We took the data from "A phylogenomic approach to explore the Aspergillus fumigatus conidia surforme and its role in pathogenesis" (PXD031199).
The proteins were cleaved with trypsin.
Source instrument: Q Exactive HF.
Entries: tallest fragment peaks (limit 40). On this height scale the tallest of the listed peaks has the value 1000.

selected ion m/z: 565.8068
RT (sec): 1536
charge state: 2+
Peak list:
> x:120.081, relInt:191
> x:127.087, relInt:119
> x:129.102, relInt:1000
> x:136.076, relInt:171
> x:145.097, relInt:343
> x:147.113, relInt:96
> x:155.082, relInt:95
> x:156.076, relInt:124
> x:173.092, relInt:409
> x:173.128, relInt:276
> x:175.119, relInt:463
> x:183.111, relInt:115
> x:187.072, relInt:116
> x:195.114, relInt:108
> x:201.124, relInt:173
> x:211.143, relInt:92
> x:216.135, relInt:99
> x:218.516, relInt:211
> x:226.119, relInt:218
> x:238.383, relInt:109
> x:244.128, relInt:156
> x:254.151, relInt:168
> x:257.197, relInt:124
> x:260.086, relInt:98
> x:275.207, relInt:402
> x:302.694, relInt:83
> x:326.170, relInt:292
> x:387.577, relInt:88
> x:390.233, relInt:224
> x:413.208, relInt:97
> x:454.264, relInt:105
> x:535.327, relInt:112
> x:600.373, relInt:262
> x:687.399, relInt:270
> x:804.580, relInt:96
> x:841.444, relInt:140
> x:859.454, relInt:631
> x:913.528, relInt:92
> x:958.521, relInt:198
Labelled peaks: {"y1": 147.113, "y2": 275.207, "y3": 390.233, "y5": 600.373, "y6": 687.399, "y8": 859.454, "y9": 958.521, "b2": 173.092, "y1-H2O": 129.102, "y2-H2O": 257.197, "y8-H2O": 841.444, "b2-H2O": 155.082, "b3-H2O": 254.151, "a2": 145.097, "int(GDS)": 260.086, "int(PLD)": 326.170, "int(PLDK)": 454.264}
ID: ATVGDSPLDKK
Confidence: 0.99
Competing matches: none close
Modified residues: none; Molecular formula: C48H83N13O18; Precursor error: +1.0 ppm; Explained intensity: 59%; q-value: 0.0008; Measured neutral mass: 1129.599 Da; Residues the ladder does not order: A1-T2, G4-D5, P7-L8